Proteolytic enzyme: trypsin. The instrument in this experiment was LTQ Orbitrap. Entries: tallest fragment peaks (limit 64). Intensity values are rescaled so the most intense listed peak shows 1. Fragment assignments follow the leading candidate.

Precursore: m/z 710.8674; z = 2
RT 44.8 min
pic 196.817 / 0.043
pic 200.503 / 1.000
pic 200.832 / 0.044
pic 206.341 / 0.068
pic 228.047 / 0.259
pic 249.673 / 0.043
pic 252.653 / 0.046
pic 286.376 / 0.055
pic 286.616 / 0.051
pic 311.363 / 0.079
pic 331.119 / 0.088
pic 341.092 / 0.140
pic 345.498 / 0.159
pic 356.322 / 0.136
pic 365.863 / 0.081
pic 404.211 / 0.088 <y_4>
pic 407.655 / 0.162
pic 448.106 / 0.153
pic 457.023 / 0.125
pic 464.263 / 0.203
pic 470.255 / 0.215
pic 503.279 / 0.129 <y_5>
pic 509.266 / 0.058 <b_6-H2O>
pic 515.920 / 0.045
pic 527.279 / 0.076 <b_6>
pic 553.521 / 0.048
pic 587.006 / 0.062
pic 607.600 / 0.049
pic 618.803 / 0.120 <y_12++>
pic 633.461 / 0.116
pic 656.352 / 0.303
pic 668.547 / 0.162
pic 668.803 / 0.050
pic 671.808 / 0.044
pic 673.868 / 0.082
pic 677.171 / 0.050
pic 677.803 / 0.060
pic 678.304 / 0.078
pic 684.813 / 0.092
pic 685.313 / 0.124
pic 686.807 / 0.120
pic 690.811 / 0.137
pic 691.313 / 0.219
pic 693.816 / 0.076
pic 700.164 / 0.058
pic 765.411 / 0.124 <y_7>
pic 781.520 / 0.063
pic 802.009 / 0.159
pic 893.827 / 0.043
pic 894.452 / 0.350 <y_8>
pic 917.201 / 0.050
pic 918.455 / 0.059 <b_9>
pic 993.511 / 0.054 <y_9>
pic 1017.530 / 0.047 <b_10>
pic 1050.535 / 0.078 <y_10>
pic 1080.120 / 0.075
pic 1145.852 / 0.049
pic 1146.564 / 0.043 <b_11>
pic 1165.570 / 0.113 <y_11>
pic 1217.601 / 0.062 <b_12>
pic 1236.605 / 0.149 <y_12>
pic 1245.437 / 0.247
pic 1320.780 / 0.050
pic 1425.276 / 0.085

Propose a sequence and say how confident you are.
AIADGVEYVVEAGK
Estimated probability: 99%

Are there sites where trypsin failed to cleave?
No missed cleavages.

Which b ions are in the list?
b6, b9, b10, b11 and b12.

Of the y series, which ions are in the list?
y4, y5, y7, y8, y9, y10, y11 and y12.

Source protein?
Lipocalin/cytosolic fatty-acid binding domain-containing protein (A0A8R2AL08), residues 222 to 235.